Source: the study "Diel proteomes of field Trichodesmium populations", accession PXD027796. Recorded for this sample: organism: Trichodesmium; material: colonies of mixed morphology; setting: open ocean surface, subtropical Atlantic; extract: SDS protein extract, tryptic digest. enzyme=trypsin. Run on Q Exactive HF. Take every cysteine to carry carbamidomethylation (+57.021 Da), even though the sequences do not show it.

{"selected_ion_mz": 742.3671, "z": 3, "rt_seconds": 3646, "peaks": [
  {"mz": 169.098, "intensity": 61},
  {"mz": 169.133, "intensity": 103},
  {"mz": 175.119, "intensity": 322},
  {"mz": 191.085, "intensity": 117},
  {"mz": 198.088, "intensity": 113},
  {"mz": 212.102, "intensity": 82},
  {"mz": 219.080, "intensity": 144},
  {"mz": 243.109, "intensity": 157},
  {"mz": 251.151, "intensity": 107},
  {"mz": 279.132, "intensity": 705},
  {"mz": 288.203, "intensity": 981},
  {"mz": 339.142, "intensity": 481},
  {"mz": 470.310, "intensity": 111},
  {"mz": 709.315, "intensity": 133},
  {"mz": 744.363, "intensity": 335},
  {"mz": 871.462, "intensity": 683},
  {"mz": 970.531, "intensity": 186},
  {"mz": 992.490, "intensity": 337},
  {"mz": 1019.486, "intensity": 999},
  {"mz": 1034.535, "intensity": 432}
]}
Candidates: no confident match